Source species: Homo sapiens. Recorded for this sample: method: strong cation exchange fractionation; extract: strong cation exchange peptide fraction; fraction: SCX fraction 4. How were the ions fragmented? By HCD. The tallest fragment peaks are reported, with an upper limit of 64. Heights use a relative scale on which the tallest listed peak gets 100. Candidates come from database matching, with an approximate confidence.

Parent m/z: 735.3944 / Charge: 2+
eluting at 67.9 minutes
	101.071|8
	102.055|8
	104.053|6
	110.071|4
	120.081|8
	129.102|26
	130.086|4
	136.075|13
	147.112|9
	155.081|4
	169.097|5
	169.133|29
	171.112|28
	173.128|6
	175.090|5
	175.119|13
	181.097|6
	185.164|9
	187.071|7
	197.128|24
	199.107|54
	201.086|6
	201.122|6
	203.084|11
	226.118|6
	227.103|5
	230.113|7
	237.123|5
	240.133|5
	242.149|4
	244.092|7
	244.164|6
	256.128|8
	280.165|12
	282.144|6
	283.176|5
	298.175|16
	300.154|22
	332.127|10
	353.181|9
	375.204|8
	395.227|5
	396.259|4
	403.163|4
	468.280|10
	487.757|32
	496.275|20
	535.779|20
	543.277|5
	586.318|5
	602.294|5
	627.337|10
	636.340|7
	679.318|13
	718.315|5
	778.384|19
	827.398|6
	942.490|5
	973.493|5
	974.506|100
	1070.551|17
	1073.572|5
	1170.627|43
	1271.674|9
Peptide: TPTPVPVVGSQMTR
Assignment confidence: near certain
Also possible: none found
PTMs: none; Mass error: +2.3 ppm; Backbone bonds with an ion: 7 of 13; From protein: Splicing factor U2AF 65 kDa subunit (U2AF2, P26368); Taxon: Homo sapiens; Order taken from the database: T1-P2, P6-V7, G9-T13
Fragment matches:
y1 +R: 175.119
y6: 679.318
y7 +V: 778.384
y9 +PV: 974.506
y9²⁺: 487.757
y10 +V: 1073.572
y11 +P: 1170.627
y12 +T: 1271.674
y12²⁺: 636.340
b2 +TP: 199.107
b3 +T: 300.154
b5 +PV: 496.275
y12-H2O²⁺: 627.337
b2-H2O: 181.097
b3-H2O: 282.144
a2: 171.112
a5: 468.280
int. PV-CO: 169.133
int. PV: 197.128
int. TPV-H2O: 280.165
int. TPV: 298.175
int. PTPV: 395.227
imm. Q: 101.071
imm. M: 104.053